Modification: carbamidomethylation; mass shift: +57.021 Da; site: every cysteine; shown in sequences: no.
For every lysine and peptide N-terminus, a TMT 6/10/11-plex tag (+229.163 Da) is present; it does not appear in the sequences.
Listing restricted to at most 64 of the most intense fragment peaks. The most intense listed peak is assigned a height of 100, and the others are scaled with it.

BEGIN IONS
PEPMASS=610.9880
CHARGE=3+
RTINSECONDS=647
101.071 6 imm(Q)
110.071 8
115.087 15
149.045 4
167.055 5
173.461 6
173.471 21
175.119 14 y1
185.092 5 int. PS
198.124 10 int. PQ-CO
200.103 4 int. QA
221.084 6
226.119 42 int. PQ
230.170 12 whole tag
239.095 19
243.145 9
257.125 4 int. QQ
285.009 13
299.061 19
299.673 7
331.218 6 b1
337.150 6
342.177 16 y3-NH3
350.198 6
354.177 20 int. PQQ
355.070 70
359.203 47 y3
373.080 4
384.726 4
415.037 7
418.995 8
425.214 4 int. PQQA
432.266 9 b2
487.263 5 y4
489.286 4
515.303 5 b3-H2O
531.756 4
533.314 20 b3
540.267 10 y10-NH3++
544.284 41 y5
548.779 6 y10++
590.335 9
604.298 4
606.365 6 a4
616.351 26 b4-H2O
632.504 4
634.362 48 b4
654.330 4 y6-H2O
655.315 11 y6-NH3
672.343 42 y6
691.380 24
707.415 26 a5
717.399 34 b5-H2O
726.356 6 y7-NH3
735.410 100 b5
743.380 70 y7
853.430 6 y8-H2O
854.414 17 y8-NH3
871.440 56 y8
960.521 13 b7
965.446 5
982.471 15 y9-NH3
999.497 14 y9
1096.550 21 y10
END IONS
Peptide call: TTTTTPQQAQGQPSR
Confidence: firm, 99%
Modified residues: only the fixed ones | Elemental formula: C72[13C]4H128N23[15N]O28 | Calculated monoisotopic mass: 1829.9434 Da | Share of listed intensity explained: 73% | Bonds covered: 13 of 14 | Protein: Protein farnesyltransferase subunit beta (CTHT_0042280, G0SAH2) | Specificity: one end was not made by the enzyme | Stretches of unproven order: P13-S14

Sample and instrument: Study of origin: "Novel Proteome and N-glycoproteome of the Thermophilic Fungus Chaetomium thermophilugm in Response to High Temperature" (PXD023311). Sample: Thermochaetoides thermophila. Conditions of this sample: strain: CGMCC 3.17990; material: mycelium; medium: CCM medium; time: 3 days growth; temperature: 30, 50 and 55 °C mixed in one TMT set; fraction: 4. Enzyme used for proteolysis: trypsin. Fragmentation by HCD; spectra measured on Q Exactive Plus.